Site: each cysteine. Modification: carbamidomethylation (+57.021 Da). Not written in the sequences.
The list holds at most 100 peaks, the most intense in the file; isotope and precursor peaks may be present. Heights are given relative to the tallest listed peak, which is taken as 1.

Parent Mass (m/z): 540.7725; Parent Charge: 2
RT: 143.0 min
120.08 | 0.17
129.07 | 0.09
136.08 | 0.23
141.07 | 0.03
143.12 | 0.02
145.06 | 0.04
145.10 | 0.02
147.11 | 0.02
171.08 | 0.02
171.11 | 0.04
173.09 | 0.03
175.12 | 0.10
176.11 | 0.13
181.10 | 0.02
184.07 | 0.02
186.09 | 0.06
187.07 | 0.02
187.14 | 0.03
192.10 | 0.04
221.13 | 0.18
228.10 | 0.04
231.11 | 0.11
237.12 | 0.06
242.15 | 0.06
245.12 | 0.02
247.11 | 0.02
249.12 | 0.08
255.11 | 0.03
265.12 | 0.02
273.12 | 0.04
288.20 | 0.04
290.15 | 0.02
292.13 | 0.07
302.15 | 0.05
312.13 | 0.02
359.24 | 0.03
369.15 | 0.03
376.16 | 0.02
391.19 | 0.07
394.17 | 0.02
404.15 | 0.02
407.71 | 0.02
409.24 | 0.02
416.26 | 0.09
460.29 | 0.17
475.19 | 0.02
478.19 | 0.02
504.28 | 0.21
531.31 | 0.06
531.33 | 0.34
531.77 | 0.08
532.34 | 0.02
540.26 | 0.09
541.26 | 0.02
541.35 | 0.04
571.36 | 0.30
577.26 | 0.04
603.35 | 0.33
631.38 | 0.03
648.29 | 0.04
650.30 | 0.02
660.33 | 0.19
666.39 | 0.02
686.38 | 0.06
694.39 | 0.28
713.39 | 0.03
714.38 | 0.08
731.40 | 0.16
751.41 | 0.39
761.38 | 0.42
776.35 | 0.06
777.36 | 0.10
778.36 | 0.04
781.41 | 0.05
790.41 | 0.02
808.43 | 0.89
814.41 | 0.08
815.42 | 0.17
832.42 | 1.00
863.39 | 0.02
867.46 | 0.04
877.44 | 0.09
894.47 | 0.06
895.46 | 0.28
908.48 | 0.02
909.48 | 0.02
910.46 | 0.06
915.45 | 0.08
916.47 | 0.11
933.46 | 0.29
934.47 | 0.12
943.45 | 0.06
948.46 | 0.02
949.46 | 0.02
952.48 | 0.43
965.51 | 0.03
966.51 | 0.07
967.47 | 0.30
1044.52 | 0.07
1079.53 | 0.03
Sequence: GAGSGGYATALR [0.90]
Chemical formula: C45H73N15O16 | Theoretical neutral mass: 1079.5360 Da | Error: -5.1 ppm | Explained intensity: 35% | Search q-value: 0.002 | Neutral mass: 1079.530 Da | Order taken from the database: G1-A2
Fragment assignments: b2 at 129.07, immonium Y at 136.08, y1 at 175.12, b3 at 186.09, a4 at 245.12, b4-H2O at 255.11, b4 at 273.12, y2 at 288.20, internal GYA at 292.13, b5-H2O at 312.13, y3 at 359.24, b6-H2O at 369.15, y4 at 460.29, y5 at 531.33, p-H2O 2+ at 531.77, y6 at 694.39, y7 at 751.41, y8-H2O at 790.41, y8 at 808.43, y9 at 895.46, y10 at 952.48

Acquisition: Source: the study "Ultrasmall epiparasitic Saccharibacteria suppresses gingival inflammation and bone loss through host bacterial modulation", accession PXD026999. The sample material stems from Schaalia odontolytica. Sample conditions: material: cell wall; medium: brain heart infusion (BHI) broth; time: 24 h growth; extract: mutanolysin-released cell wall proteins. The digestion used trypsin. Which instrument? Orbitrap Fusion.